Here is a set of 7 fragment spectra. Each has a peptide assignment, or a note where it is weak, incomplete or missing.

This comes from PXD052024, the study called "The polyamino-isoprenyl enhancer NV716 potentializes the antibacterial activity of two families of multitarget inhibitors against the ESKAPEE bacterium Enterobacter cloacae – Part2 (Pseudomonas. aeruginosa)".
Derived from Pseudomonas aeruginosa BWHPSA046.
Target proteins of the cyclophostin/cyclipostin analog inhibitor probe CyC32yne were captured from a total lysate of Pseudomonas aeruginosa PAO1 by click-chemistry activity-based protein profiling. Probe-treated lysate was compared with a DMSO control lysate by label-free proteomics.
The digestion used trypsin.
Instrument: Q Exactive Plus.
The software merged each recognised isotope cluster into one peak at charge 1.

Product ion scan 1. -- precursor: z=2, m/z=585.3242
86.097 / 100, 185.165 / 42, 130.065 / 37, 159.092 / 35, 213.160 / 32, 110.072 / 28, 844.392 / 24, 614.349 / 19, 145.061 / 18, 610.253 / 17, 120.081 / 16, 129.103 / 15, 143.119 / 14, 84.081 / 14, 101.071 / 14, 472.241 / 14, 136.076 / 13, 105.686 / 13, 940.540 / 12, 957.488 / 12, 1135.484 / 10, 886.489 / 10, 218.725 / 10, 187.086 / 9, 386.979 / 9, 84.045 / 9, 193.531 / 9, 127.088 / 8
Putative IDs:
1. IVIDDPAEVAK, favoured, 80%
Fragment assignments: imm E-H2O at 84.05 | imm K-NH3 at 84.08 | imm L/I at 86.10 | y1-H2O at 129.10 | a2 at 185.17 | b2 at 213.16 | y6 at 614.35 | y8 at 844.39 | y9 at 957.49

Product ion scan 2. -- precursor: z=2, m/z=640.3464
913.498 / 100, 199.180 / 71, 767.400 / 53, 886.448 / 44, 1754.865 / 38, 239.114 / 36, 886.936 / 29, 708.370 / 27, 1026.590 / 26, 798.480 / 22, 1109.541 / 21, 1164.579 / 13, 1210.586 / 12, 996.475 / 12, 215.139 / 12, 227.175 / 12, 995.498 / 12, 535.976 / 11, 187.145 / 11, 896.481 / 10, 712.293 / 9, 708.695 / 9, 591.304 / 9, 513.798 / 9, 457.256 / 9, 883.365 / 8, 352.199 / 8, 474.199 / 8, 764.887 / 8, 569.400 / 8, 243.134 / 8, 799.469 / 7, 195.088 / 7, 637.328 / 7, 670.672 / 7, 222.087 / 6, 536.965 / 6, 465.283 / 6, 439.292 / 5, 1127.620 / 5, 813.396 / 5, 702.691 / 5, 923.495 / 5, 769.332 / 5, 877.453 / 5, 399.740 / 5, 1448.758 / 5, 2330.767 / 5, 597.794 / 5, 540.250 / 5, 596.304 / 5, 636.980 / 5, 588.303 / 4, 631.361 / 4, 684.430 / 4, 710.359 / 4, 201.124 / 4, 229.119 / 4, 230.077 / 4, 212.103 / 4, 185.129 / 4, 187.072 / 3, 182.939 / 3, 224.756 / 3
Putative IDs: unassigned

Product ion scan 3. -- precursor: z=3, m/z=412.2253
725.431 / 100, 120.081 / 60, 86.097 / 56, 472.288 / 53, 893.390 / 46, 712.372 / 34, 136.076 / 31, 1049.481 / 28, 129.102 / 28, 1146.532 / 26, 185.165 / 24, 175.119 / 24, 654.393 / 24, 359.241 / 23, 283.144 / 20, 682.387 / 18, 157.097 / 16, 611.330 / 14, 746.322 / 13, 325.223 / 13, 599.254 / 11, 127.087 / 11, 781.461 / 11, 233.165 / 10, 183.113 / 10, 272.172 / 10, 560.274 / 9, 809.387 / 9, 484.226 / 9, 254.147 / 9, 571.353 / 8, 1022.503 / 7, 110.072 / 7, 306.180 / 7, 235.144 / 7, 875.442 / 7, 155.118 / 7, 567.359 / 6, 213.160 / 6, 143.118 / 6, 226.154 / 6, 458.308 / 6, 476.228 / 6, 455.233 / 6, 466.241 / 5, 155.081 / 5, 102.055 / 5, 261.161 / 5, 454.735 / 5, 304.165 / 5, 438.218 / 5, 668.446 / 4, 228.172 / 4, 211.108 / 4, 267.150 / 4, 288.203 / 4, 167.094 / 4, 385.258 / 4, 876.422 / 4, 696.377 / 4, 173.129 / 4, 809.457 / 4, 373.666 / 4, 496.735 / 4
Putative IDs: no peptide assigned

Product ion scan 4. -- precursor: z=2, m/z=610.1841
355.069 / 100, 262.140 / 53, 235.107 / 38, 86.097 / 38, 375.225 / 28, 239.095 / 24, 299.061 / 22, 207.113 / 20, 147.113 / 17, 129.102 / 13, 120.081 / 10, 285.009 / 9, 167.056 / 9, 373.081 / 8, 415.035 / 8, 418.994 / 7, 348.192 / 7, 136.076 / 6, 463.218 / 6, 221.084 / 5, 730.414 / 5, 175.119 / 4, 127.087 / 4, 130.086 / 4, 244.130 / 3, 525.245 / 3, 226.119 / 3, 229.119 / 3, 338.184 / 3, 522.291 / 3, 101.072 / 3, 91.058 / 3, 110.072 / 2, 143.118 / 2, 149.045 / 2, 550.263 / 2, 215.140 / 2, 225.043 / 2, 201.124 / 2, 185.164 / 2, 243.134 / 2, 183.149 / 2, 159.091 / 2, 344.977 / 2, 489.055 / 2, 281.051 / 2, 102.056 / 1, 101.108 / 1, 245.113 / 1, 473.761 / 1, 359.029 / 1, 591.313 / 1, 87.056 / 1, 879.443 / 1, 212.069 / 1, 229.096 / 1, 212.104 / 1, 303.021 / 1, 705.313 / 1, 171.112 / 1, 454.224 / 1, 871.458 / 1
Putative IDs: unknown

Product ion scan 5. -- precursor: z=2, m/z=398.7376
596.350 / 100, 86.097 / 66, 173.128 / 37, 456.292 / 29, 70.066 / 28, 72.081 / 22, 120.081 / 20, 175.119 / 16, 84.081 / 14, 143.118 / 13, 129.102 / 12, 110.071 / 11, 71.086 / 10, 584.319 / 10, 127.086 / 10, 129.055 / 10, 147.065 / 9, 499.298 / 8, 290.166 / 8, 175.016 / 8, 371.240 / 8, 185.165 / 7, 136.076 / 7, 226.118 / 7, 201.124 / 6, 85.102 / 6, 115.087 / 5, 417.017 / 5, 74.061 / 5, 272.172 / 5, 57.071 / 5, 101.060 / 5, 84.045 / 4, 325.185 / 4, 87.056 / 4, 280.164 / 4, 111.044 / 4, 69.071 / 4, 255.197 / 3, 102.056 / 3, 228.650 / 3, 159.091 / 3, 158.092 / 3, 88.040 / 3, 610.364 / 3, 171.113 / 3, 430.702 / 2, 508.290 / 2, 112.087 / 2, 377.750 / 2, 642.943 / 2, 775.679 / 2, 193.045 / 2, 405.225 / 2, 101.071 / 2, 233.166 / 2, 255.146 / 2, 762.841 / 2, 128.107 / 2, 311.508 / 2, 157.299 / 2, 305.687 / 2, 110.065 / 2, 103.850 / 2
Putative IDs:
1. SIPQVPR, favoured, 80%
Fragment assignments: imm P at 70.07 | imm V at 72.08 | imm Q-NH3 at 84.05 | imm L/I at 86.10 | imm Q at 101.07 | imm R-NH3 at 112.09 | y1-NH3 at 158.09 | a2 at 173.13 | y1 at 175.12 | b2 at 201.12 | int. PQ at 226.12 | y2-NH3 at 255.15 | y2 at 272.17 | b3-H2O at 280.16 | y5-NH3 2+ at 290.17 | int. PQV at 325.19 | y3 at 371.24 | y4 at 499.30 | y5 at 596.35

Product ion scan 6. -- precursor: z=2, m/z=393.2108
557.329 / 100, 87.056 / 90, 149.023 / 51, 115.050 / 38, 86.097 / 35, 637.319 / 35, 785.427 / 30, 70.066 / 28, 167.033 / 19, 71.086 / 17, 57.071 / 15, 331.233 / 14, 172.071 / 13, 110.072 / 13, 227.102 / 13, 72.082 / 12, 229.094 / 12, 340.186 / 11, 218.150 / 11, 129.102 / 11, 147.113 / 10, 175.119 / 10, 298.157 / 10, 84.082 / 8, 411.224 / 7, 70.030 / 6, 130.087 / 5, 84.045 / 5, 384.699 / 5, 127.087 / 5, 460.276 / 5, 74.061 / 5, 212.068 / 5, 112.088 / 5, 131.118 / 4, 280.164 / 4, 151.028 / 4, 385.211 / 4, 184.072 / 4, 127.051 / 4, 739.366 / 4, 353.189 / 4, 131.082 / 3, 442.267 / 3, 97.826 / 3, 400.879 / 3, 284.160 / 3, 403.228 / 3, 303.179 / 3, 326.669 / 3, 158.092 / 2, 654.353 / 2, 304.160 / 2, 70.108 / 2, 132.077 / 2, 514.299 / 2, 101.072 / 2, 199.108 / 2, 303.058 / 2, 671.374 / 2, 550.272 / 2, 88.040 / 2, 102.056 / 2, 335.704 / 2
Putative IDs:
1. GGNPELAK, probable, 95%
Chemical formula: C33H56N10O12
Matched intensity: 59%
Fragment assignments: imm P at 70.07 | imm E-H2O at 84.05 | imm K-NH3 at 84.08 | imm L/I at 86.10 | a2 at 87.06 | imm E at 102.06 | b2 at 115.05 | y1-H2O at 129.10 | y1-NH3 at 130.09 | y1 at 147.11 | int. GN at 172.07 | int. PE-CO at 199.11 | b3-NH3 at 212.07 | y2 at 218.15 | int. PE at 227.10 | b3 at 229.09 | y3 at 331.23 | int. PEL at 340.19 | p-NH3 2+ at 384.70 | int. PELA at 411.22 | y4-H2O at 442.27 | y4 at 460.28 | y5 at 557.33 | y6-NH3 at 654.35 | y6 at 671.37

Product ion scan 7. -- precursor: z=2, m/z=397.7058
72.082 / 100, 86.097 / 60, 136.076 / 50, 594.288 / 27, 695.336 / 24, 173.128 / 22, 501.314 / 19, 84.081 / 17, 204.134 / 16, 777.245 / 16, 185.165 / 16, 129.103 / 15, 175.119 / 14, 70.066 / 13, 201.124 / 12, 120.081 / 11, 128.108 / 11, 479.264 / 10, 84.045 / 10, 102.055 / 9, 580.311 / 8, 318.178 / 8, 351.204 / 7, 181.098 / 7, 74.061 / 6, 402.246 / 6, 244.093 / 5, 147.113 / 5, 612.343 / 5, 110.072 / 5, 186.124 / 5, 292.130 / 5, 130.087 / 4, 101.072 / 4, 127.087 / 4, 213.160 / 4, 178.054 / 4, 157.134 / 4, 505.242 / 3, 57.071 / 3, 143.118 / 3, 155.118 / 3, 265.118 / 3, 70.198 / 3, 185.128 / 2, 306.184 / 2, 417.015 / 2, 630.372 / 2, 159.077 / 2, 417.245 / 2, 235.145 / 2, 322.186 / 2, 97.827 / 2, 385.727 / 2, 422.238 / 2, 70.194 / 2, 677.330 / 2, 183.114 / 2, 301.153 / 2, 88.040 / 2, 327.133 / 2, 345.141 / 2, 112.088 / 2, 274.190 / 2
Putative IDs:
1. VTDGAFGK, secure, 99%
Chemical formula: C35H55N9O12
Matched intensity: 47%
Fragment assignments: imm V at 72.08 | imm T at 74.06 | imm K-NH3 at 84.08 | imm D at 88.04 | imm F at 120.08 | y1-H2O at 129.10 | y1-NH3 at 130.09 | y1 at 147.11 | a2 at 173.13 | b2-H2O at 183.11 | y2-H2O at 186.12 | b2 at 201.12 | y2 at 204.13 | int. DGA at 244.09 | int. TDGA at 345.14 | y3 at 351.20 | y4 at 422.24 | y5 at 479.26 | y6 at 594.29 | y7-H2O at 677.33 | y7 at 695.34